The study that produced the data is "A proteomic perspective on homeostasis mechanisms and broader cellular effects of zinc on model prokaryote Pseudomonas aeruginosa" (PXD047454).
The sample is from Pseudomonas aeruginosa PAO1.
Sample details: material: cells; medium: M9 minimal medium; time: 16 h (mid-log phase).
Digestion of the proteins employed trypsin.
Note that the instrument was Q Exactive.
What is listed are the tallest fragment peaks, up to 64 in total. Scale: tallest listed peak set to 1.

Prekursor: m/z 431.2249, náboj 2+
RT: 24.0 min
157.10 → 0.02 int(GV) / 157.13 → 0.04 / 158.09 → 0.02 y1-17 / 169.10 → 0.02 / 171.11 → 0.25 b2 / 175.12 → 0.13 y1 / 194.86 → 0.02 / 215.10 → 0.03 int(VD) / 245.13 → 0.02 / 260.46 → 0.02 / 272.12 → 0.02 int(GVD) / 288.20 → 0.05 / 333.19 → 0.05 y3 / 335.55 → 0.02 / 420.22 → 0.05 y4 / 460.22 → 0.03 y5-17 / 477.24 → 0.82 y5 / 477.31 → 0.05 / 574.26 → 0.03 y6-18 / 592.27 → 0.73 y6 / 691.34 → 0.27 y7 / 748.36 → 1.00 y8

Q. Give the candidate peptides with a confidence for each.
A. IGVDGSGTR
Probability: 99%

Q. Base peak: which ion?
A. m/z 748.36 is due to y8, that is, the last 8 residues (GVDGSGTR), charge 1+.

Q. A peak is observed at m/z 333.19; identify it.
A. m/z 333.19 is y3: the last 3 residues (GTR), charge 1+.

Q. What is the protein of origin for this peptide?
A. Outer membrane protein OprM (oprM, Q51487), residues 105 to 113.